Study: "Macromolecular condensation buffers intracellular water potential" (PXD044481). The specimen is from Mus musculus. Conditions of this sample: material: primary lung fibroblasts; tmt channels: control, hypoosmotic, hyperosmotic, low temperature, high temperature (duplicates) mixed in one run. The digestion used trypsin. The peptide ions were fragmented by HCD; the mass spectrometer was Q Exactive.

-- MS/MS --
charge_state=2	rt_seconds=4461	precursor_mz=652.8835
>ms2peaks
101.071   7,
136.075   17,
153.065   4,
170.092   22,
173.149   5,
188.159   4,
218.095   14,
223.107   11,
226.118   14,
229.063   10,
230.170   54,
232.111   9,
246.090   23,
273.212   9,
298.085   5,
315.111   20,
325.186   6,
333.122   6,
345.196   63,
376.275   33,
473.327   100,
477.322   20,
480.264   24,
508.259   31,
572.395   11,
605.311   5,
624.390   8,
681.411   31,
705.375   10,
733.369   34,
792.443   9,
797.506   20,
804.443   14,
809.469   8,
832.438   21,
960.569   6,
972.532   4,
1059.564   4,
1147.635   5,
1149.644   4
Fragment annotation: 376.275 is y1 +K(+229.16); 473.327 is y2 +P; 572.395 is y3 +V; 797.506 is y5 +PQ; 960.569 is y6 +Y; 345.196 is b1 +(+229.16)-D; 508.259 is b2 +Y; 605.311 is b3 +P; 733.369 is b4 +Q; 832.438 is b5 +V; 480.264 is a2; 705.375 is a4; 804.443 is a5; 226.118 is internal-PQ; 325.186 is internal-PQV; 101.071 is imm. Q; 136.075 is imm. Y; 230.170 is intact tag
Proposed sequence: (+229.16)-DYPQVPK(+229.16) - almost certain
Elemental formula: C55[13C]8H99N11[15N]2O16 | Error: -1.3 ppm | Bonds covered: 6 of 6 | Protein: Protein O-glucosyltransferase 1 (Poglut1, Q8BYB9) | Organism: Mus musculus | Observed mass: 1303.752 Da | Residues whose order the peaks leave open: none